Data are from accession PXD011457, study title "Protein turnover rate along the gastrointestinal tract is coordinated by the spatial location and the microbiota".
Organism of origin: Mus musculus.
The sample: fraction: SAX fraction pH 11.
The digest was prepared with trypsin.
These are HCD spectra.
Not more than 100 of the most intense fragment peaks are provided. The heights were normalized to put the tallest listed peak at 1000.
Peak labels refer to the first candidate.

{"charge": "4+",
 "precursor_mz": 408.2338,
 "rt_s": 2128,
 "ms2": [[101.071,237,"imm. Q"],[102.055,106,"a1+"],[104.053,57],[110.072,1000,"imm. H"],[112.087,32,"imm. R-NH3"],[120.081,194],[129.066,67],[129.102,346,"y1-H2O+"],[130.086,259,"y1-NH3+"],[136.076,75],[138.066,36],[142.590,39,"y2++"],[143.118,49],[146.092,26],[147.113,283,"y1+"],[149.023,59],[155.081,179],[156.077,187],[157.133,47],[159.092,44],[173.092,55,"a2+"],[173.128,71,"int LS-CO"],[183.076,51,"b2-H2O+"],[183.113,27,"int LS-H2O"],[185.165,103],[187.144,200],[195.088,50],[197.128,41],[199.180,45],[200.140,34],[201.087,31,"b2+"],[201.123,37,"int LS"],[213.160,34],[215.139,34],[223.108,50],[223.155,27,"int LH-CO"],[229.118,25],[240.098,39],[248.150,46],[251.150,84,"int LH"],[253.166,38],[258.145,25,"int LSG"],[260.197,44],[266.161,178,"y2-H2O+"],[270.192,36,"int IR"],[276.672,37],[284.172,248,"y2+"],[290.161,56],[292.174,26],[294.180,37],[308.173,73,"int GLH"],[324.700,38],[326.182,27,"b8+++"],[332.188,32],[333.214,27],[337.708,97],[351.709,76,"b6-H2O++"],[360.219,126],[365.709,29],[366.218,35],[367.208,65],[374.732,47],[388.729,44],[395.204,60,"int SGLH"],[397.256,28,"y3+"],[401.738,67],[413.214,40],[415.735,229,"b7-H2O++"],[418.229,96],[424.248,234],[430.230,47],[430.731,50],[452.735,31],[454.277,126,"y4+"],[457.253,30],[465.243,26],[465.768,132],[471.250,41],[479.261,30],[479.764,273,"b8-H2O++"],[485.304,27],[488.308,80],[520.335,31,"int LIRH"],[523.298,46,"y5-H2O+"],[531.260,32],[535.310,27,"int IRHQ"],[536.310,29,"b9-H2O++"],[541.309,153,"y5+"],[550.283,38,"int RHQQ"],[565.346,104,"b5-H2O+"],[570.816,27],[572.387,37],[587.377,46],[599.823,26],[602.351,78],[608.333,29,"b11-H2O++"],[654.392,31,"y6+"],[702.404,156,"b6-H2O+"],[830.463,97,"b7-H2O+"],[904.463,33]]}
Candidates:
1. EALIRHQQLSGLHK (confidence 0.99)
Modifications: none
Calculated mass: 1628.9111 Da
Matched intensity: 56%
Cleavages seen: 7 of 13
Organism: Mus musculus
Measured neutral mass: 1628.906 Da
Order not shown by the fragments: E1-A2, L3-Q8